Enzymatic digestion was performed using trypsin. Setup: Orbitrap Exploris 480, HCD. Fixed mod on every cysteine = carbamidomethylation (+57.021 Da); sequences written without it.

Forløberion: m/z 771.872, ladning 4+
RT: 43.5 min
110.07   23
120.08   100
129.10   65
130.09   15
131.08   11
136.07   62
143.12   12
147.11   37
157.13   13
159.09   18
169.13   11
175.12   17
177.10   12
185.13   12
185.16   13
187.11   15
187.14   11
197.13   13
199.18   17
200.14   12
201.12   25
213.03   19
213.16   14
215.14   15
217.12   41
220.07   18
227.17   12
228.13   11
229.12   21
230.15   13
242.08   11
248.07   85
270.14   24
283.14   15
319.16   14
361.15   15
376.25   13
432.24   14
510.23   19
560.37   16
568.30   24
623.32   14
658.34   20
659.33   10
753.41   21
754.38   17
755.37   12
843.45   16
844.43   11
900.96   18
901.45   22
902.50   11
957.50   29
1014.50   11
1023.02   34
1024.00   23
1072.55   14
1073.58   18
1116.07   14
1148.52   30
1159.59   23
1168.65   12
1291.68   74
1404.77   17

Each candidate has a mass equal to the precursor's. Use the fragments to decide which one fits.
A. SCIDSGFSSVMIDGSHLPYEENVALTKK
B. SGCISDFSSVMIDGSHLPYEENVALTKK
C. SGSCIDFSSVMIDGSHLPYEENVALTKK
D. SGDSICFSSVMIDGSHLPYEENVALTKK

A, peptide SCIDSGFSSVMIDGSHLPYEENVALTKK. Count of matched b and y ions: 14 for A, 12 for B, 12 for C and 12 for D.

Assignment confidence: confident
Fragment ions:
147.11 y1
376.25 y3
560.37 y5
1291.68 y11
1404.77 y12
843.45 y15^2
900.96 y16^2
957.50 y17^2
1023.02 y18^2
1072.55 y19^2
1116.07 y20^2
1159.59 y21^2
248.07 b2
361.15 b3
129.10 y1-H2O
130.09 y1-NH3
1014.50 y18-NH3^2
220.07 a2
157.13 internal AL-CO
185.13 internal AL
187.11 internal SV
187.14 internal LT-CO
197.13 internal LT-H2O
201.12 internal ID-CO
215.14 internal LT
229.12 internal ID
230.15 internal TK
110.07 H immonium
120.08 F immonium
136.07 Y immonium